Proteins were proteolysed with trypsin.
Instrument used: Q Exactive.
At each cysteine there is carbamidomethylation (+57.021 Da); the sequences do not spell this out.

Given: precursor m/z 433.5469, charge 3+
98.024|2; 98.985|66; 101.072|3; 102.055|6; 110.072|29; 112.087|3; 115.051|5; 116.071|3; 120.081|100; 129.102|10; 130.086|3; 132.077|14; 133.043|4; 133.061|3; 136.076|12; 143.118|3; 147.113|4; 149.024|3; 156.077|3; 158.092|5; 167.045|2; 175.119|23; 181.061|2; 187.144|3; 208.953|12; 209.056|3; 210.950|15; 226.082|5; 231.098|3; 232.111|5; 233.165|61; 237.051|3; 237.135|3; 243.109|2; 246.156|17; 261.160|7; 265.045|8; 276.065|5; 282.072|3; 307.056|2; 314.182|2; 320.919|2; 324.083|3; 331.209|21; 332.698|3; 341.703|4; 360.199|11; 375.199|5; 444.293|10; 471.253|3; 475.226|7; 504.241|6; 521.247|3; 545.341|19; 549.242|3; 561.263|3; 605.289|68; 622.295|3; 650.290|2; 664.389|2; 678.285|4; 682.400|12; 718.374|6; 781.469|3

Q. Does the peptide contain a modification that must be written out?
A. No reportable modification.

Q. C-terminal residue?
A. Arginine (R)

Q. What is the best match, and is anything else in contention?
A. NQDCVHTLGVR (0.99)

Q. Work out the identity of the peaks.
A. immonium H at 110.07; y1 at 175.12; y3 at 331.21; y5 at 545.34; y6 at 682.40; y4 at 444.29; y1-NH3 at 158.09; b2-NH3 at 226.08; y6^2+ at 341.70; immonium C(cam) at 133.04; y6-H2O^2+ at 332.70; immonium Q at 101.07; y8^2+ at 471.25; immonium R-NH3 at 112.09; y7 at 781.47; y3-NH3 at 314.18; b2 at 243.11; y6-H2O at 664.39

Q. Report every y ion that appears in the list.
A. y1, y3, y4, y5, y6, y7 and y8.

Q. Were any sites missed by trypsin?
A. Count: 0.

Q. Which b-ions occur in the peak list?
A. b2.

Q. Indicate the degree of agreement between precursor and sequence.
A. Expected m/z 433.5472; deviation -0.7 ppm.